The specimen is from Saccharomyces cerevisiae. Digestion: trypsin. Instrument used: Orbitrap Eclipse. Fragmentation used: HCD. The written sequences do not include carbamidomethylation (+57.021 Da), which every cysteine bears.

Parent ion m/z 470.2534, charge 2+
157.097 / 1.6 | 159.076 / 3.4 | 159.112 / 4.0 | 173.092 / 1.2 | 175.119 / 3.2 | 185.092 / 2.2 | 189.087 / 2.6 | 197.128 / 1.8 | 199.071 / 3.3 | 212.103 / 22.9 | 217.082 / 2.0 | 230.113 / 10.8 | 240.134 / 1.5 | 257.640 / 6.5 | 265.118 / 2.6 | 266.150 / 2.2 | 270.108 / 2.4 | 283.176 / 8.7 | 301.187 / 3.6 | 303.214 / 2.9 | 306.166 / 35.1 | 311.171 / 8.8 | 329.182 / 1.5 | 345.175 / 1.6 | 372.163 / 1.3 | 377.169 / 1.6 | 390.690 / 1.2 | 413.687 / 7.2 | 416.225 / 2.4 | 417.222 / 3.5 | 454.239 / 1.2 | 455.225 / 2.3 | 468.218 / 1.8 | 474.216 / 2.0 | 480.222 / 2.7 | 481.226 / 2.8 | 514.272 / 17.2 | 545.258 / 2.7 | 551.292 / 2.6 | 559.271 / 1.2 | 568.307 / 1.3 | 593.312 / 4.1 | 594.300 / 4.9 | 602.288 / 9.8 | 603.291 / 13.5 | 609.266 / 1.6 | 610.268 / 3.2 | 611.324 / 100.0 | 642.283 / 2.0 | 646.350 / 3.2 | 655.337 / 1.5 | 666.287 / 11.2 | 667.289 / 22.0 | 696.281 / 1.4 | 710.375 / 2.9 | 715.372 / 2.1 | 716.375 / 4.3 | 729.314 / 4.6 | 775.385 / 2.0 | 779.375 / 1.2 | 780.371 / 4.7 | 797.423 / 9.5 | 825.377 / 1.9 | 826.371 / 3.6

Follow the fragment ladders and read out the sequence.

For precursor m/z 470.2534 and charge 2+: neutral mass 938.492 Da.

Reading the y ions from the C-terminus, with water plus a proton (19.018) as the start:
y1 175.119: +156.101 = R
y? 417.222: +242.103 = possibly N + Q (order not shown)
y? 514.272: +97.050 = P
y? 611.324: +97.052 = P
y? 797.423: +186.099 = possibly W, or S + V (order not shown)
Between the last y ion and the whole peptide (MH+): 142.08 = a gap consistent with A + A

b series, reading in from the N-terminus, initial value a proton (1.007):
b? 230.113: +229.106 = possibly Q + T (order not shown)
b? 329.182: +99.069 = V

The complement of y 797.423 lies 87.03 from b 230.113: S

The steps fix {142.08}SVPP{242.103}R, where a mass stands for residues that they leave open.

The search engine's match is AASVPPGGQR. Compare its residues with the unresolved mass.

Gap 142.08 -> AA (142.074)
Gap 242.103 -> GGQ (242.102)
The peptide's calculated mass is 938.493 Da.

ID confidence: near certain
Fragment annotation: 175.119 y1 | 197.128 int. VP | 212.103 b3-H2O | 230.113 b3 | 257.640 y5^2 | 301.187 a4 | 306.166 y6^2 | 311.171 b4-H2O | 329.182 b4 | 417.222 y4 | 514.272 y5 | 594.300 y6-NH3 | 611.324 y6 | 797.423 y8
Further peaks fit a co-eluting peptide: SAIGEGM(+15.99)TR, charge 2, m/z 469.22; its peaks: 159.076 b2 | 480.222 y4 | 609.266 y5 | 666.287 y6 | 779.375 y7